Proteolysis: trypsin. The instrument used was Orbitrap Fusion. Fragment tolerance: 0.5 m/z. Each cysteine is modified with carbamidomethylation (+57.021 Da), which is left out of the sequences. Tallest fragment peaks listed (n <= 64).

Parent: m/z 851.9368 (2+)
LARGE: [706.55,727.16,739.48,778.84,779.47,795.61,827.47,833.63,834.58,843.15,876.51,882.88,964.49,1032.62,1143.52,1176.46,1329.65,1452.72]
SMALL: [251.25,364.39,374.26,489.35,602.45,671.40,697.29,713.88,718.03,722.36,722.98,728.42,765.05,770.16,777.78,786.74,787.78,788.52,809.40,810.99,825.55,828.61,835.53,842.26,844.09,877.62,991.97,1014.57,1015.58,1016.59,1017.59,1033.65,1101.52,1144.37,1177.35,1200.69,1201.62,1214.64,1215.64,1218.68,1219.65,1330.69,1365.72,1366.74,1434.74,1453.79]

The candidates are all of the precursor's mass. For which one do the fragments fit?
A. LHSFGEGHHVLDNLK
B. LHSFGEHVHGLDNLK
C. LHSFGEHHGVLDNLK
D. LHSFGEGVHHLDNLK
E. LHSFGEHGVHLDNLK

Choice D, LHSFGEGVHHLDNLK. How many b and y ions does each candidate match? 18 for A, 16 for B, 16 for C, 22 for D and 18 for E.

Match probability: 99%
Peak identities: [(727.16, "y13++"), (843.15, "precursor-H2O++"), (778.84, "b14++"), (876.51, "y7+"), (1452.72, "y13+"), (1032.62, "y9+"), (795.61, "y14++"), (739.48, "y6+"), (827.47, "b8+"), (1329.65, "b12+"), (964.49, "b9+"), (1015.58, "y9-NH3+"), (671.40, "b6+"), (728.42, "b7+"), (1218.68, "y11+"), (1453.79, "y13+ iso1"), (722.36, "b13++ or y6-NH3+"), (1365.72, "y12+"), (374.26, "y3+"), (877.62, "y7+ iso1"), (1201.62, "y11-NH3+"), (1214.64, "b11+"), (1330.69, "b12+ iso1"), (602.45, "y5+"), (1101.52, "b10+"), (489.35, "y4+"), (1366.74, "y12+ iso1"), (828.61, "b8+ iso1"), (251.25, "b2+"), (718.03, "y13-H2O++"), (1014.57, "y9-H2O+"), (1219.65, "y11+ iso1"), (1033.65, "y9+ iso1"), (1200.69, "y11-H2O+"), (1434.74, "y13-H2O+"), (1215.64, "b11+ iso1"), (809.40, "b8-H2O+")]